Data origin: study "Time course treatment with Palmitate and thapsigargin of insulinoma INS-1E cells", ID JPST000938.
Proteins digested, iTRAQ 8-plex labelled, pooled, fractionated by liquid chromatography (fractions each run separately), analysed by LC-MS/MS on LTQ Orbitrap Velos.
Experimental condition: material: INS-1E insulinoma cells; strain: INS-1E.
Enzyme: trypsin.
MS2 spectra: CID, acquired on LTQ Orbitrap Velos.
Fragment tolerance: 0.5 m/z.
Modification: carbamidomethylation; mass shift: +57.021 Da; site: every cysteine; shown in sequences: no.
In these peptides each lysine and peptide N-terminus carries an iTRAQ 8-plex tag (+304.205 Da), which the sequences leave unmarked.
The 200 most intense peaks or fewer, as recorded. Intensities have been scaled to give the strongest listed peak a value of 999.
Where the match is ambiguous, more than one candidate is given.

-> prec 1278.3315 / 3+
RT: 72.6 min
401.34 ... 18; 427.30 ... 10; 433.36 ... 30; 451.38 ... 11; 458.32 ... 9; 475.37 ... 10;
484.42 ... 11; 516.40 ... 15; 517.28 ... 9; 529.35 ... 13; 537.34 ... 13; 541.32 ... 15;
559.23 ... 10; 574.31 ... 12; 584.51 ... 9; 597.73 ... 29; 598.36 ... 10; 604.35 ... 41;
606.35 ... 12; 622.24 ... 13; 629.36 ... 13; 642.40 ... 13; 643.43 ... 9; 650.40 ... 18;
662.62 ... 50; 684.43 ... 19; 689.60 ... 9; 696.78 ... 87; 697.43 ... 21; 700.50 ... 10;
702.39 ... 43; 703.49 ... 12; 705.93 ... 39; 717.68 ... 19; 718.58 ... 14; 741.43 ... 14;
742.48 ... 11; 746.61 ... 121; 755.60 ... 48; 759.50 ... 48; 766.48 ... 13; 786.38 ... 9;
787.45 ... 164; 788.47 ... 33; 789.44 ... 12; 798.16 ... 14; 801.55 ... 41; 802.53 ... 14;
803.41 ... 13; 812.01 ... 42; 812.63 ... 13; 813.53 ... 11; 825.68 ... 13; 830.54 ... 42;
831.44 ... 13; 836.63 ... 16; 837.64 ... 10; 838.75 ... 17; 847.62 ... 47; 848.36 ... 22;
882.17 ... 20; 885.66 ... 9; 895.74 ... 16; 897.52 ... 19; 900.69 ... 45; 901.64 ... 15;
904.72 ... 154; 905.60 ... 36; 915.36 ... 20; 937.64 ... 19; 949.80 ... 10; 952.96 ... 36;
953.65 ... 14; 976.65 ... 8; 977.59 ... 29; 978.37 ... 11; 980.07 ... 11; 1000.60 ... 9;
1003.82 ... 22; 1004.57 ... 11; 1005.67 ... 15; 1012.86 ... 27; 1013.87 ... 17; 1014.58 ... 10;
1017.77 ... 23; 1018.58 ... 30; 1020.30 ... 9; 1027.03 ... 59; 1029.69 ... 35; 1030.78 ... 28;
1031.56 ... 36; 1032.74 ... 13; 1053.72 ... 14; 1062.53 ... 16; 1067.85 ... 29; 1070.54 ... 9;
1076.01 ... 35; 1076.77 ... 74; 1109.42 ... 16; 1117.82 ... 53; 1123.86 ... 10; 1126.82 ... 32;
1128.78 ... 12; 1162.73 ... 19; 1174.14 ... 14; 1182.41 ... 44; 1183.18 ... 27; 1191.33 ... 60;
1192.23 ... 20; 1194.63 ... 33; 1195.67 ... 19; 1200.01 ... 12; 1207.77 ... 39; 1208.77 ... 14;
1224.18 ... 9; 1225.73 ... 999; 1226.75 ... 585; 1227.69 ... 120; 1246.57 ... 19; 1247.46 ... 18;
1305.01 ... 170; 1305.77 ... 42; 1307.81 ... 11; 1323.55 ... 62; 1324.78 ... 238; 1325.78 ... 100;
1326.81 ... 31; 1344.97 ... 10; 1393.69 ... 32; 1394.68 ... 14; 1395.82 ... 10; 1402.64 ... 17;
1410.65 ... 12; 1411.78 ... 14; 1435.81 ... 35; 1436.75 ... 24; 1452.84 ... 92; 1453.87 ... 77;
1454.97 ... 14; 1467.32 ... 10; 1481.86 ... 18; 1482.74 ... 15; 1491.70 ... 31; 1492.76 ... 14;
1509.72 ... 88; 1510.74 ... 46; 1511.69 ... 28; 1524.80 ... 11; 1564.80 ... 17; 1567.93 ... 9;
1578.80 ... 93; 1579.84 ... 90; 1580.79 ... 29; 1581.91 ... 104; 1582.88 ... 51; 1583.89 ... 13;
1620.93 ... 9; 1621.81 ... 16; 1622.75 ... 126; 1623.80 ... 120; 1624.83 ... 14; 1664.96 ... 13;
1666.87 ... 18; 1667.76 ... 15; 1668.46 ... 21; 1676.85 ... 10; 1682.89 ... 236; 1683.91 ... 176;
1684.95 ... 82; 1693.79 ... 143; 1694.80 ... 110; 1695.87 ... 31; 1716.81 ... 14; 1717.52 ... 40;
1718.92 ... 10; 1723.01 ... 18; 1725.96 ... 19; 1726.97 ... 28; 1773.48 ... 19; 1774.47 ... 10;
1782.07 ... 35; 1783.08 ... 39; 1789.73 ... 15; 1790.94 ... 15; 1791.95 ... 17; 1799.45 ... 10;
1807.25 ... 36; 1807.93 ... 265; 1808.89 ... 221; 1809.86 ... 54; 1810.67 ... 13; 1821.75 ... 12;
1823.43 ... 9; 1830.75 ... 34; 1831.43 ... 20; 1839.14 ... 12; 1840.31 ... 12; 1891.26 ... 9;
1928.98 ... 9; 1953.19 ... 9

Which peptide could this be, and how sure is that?
- QGCHPFYESVIANPFVTEQVPVESLAEVLLR | 0.99

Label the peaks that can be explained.
433.36 = b1, 696.78 = b9-H2O^2, 705.93 = b9^2, 787.45 = b4, 788.47 = b4 M+1, 812.01 = b11^2, 847.62 = b12^2, 900.69 = y8, 901.64 = y8 M+1, 904.72 = b13^2, 952.96 = b14^2, 1029.69 = y9, 1030.78 = y9 M+1, 1031.56 = b6, 1032.74 = b6 M+1, 1076.01 = b16^2, 1191.33 = b18^2, 1194.63 = b7, 1195.67 = b7 M+1, 1207.77 = y11-H2O, 1208.77 = y11-H2O M+1, 1225.73 = y11, 1226.75 = y11 M+1, 1305.01 = b20^2, 1323.55 = b8, 1324.78 = y12, 1325.78 = y12 M+1, 1435.81 = y13-NH3, 1436.75 = y13-NH3 M+1, 1452.84 = y13, 1453.87 = y13 M+1, 1491.70 = b10-H2O, 1492.76 = b10-H2O M+1, 1509.72 = b10, 1581.91 = y14, 1582.88 = y14 M+1, 1622.75 = b11, 1623.80 = b11 M+1, 1682.89 = y15, 1683.91 = y15 M+1, 1693.79 = b12, 1694.80 = b12 M+1, 1782.07 = y16, 1783.08 = y16 M+1, 1807.93 = b13, 1808.89 = b13 M+1

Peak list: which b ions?
b1, b4, b6, b7, b8, b9, b10, b11, b12, b13, b14, b16, b18 and b20.

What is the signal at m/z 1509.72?
That's b10 at m/z 1509.72, in other words the first 10 residues (QGCHPFYESV), charge 1+.

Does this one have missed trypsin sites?
There are none.